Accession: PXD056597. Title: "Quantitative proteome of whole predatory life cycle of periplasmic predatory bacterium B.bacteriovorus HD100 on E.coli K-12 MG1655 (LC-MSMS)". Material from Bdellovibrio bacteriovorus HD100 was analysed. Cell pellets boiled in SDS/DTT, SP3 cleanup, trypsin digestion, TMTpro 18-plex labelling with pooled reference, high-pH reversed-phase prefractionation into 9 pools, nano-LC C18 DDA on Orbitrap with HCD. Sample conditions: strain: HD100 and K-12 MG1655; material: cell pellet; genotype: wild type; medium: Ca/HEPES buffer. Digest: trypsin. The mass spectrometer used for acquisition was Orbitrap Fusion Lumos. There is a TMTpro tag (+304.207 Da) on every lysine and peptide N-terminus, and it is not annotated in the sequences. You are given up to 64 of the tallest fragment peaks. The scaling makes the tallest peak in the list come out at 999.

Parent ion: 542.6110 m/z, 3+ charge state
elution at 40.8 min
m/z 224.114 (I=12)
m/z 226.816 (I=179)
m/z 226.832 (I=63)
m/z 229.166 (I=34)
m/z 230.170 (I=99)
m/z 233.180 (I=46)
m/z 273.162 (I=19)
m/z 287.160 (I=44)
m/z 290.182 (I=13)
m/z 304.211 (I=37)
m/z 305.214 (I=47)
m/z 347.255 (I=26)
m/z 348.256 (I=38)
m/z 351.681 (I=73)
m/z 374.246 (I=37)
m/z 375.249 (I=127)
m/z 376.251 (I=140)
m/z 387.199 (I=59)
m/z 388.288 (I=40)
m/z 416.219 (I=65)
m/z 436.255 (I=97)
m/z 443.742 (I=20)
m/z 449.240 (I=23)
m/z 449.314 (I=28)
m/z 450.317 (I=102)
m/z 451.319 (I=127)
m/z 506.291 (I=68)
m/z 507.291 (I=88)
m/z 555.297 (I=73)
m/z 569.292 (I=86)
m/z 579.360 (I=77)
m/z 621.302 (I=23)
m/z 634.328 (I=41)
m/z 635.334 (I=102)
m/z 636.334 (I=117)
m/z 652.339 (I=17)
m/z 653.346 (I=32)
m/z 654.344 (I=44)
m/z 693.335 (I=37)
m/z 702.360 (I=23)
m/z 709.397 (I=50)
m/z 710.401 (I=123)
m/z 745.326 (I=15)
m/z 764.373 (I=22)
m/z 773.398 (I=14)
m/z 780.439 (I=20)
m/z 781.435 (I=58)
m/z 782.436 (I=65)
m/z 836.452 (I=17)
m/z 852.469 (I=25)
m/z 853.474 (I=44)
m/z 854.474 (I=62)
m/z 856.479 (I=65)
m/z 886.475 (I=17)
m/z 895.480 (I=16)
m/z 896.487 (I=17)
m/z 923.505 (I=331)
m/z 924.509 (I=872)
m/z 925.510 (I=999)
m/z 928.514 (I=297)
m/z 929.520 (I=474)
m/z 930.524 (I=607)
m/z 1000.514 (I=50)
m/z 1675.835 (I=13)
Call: MHEALNHHVAY (confidence 0.90)
Elemental formula: C66[13C]7H109N19[15N]2O19S | Intensity explained: 9% | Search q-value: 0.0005 | Source protein: Putative molybdopterin oxidoreductase (Bd1612, Q6MML5) | Stretches of unproven order: H8-Y11
Peaks accounted for: 436.26 = b(1) +M, 287.16 = b(2)^2+ +H, 702.36 = b(3) +E, 351.68 = b(3)^2+, 773.40 = b(4) +A, 387.20 = b(4)^2+, 886.48 = b(5) +L, 443.74 = b(5)^2+, 1000.51 = b(6) +N, 569.29 = b(7)^2+ +H, 555.30 = b(2)-H2O, 305.21 = whole tag